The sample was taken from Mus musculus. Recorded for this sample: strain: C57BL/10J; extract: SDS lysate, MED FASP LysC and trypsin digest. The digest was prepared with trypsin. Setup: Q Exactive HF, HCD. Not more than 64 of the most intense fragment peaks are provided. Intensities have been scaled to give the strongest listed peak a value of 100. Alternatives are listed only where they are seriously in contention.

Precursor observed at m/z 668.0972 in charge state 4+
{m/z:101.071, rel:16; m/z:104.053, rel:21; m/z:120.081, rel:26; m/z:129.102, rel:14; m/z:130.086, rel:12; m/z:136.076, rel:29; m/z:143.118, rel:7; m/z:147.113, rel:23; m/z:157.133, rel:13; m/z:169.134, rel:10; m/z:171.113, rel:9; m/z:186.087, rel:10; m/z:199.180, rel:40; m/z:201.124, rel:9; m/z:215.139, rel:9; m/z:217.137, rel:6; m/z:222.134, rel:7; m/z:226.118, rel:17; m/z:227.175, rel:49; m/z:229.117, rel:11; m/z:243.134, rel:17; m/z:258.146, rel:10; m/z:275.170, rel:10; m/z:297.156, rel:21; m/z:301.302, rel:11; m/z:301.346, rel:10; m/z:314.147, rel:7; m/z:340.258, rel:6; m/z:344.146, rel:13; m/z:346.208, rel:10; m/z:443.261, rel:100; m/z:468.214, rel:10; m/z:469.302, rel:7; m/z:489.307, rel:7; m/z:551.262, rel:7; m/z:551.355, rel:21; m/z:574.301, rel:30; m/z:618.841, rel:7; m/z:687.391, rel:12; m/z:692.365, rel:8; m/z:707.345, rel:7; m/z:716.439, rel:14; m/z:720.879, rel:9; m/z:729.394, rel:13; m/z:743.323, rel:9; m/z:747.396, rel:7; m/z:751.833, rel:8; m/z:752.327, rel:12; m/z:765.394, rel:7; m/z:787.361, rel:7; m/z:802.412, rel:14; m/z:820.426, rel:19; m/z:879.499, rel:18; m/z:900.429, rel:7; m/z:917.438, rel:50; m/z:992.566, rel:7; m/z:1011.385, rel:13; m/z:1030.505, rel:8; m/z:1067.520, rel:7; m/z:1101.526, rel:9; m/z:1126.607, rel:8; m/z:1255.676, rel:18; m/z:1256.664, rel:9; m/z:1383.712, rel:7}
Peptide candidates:
* LLIEMEQRLEQGQAIDDLMPAQK	0.99
Molecular formula: C114H193N31O38S2
Monoisotopic mass: 2668.3564 Da
Error: +1.2 ppm
Bonds covered: 15 of 22
Residues the ladder does not order: M5-E10, Q13-A14
Assigned peaks:
m/z 147.113: y1
m/z 275.170: y2
m/z 346.208: y3
m/z 443.261: y4
m/z 222.134: y4++
m/z 574.301: y5
m/z 687.391: y6
m/z 802.412: y7
m/z 917.438: y8
m/z 227.175: b2
m/z 340.258: b3
m/z 469.302: b4
m/z 1255.676: b10
m/z 692.365: b11++
m/z 720.879: b12++
m/z 820.426: b14++
m/z 129.102: y1-H2O
m/z 130.086: y1-NH3
m/z 258.146: y2-NH3
m/z 199.180: a2
m/z 186.087: int QG
m/z 201.124: int ID-CO
m/z 215.139: int IE-CO
m/z 229.117: int ID
m/z 243.134: int IE
m/z 297.156: int PAQ
m/z 314.147: int QGQ
m/z 344.146: int IDD
m/z 101.071: immonium Q
m/z 104.053: immonium M